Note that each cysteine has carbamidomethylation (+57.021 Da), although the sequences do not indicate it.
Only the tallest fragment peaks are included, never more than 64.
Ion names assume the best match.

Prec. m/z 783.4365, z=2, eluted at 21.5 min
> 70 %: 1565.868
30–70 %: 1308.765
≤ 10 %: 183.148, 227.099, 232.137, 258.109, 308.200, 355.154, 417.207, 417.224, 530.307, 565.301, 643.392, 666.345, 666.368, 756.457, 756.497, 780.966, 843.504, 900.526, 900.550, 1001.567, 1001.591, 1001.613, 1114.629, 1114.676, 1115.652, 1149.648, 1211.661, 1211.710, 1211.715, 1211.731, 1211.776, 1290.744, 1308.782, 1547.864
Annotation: 232.14 -> y2 | 258.11 -> b3 | 417.22 -> y5 | 530.31 -> y6 | 565.30 -> b6 | 643.39 -> y7 | 666.35 -> b7 | 843.50 -> y9 | 900.53 -> y10 | 1001.57 -> y11 | 1114.68 -> y12 | 1149.65 -> b12 | 1211.71 -> y13 | 1290.74 -> y14-H2O | 1308.77 -> y14 | 1565.87 -> parent
Sequence: AGEPPLTGSLLIGGAGR, 99%
Molecular formula: C68H116N20O22
Theoretical neutral mass: 1564.8573 Da
Error: +0.7 ppm
Matched intensity: 81%
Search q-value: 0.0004
Residues whose order the peaks leave open: A1-E3, S9-L10, G13-A15, G16-R17

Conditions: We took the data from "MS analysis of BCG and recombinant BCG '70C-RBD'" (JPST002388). Recorded for this sample: organism: Mycobacterium bovis BCG; medium: Sauton medium; extract: SDS-PAGE gel band, in-gel trypsin digest. Proteolysis was carried out with trypsin. The data come from TripleTOF 5600.